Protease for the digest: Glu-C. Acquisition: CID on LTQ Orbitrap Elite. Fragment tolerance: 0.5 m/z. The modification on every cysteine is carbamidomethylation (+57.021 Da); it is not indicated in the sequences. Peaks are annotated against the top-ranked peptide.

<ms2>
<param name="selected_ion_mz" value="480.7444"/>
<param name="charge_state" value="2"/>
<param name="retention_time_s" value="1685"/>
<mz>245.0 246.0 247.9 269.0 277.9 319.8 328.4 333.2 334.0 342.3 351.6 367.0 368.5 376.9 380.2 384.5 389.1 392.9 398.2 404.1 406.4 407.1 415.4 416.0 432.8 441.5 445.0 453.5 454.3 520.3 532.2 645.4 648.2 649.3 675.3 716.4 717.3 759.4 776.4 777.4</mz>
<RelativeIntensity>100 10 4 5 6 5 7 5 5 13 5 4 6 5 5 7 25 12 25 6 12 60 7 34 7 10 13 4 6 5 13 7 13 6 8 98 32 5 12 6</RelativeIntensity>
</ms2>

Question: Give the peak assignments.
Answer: [(245.0, "y2 +PE"), (520.3, "y4 +CD"), (648.2, "y5 +K"), (776.4, "y6 +K"), (389.1, "y6^2"), (716.4, "b6"), (407.1, "b7^2 +P"), (759.4, "y6-NH3"), (649.3, "y5 iso1"), (717.3, "b6 iso1"), (777.4, "y6 iso1")]

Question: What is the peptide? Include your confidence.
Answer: ALKKCDPE, confident, 99%

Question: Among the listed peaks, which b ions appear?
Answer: b6 and b7.

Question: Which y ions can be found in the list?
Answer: y2, y4, y5 and y6.